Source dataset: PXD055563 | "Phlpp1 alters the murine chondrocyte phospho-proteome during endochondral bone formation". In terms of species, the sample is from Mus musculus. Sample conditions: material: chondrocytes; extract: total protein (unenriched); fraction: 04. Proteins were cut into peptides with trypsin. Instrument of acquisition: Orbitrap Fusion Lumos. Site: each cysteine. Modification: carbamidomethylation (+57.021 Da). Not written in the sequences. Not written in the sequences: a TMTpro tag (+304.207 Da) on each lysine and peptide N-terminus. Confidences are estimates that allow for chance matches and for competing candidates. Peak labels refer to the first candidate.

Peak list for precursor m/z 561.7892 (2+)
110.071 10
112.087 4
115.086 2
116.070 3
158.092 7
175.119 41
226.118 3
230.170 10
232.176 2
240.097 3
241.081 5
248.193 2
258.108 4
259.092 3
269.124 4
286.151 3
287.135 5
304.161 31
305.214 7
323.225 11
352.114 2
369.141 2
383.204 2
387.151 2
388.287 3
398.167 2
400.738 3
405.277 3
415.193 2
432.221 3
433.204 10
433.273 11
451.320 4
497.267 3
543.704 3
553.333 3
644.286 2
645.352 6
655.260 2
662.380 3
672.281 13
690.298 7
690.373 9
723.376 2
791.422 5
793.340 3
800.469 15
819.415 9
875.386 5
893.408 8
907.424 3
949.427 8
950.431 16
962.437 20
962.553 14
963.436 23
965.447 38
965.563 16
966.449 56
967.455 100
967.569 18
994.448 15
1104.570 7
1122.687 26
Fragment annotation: 175.119 = y1 +R; 304.161 = y2 +E; 432.221 = y4 +GA; 690.298 = y6 +EE; 433.273 = b1 +Q; 819.415 = b5; 158.092 = y1-17; 286.151 = y2-18; 287.135 = y2-17; 415.193 = y4-17; 405.277 = a1; 791.422 = a5; 112.087 = immonium R-17; 305.214 = tag ion
Rank 1: QEEGAER, probability 90%
Modified residues: only the fixed ones
Elemental formula: C39[13C]7H76N12[15N]2O18
Calculated mass: 1121.5638 Da
Intensity explained: 21%
Bonds covered: 4 of 6
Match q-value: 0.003
Protein: RBPJ-interacting and tubulin-associated protein 1 (Rita1, D3Z228)
Taxon: Mus musculus
Order not shown by the fragments: G4-A5